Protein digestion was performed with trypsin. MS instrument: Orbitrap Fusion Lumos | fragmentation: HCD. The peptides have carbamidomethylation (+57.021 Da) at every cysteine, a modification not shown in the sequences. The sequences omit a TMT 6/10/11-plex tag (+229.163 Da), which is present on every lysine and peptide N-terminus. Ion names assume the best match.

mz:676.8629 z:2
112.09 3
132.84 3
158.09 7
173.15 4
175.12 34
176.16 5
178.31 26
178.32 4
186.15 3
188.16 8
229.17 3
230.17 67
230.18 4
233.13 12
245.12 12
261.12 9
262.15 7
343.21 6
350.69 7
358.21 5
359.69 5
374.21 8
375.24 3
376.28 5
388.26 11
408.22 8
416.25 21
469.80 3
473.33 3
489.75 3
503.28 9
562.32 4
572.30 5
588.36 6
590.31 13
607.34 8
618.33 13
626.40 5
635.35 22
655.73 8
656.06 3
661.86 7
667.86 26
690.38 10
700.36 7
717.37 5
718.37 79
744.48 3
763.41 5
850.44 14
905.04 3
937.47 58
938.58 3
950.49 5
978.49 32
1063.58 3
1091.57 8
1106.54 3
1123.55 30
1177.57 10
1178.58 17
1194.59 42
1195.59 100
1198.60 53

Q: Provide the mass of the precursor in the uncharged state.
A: Applying (m/z − 1.00728) × 2 yields 1351.711 Da.

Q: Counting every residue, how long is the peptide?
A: 9 residues in total.

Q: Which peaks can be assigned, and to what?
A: 112.09 is R-NH3 immonium, 158.09 is y1-NH3, 175.12 is y1, 230.17 is cleaved tag, 233.13 is int(PY-CO), 245.12 is y2-NH3, 261.12 is int(PY), 262.15 is y2, 358.21 is y3-NH3, 374.21 is int(PYL), 375.24 is y3, 388.26 is a1, 416.25 is b1, 503.28 is b2, 562.32 is a3, 572.30 is b3-H2O, 590.31 is b3, 618.33 is y5-NH3, 635.35 is y5, 667.86 is precursor-H2O²⁺, 690.38 is a4, 700.36 is b4-H2O, 718.37 is b4, 763.41 is y6, 850.44 is y7, 937.47 is y8, 950.49 is a6, 978.49 is b6, 1063.58 is a7, 1091.57 is b7

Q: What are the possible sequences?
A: WSSQPYLSR
Posterior probability: 99%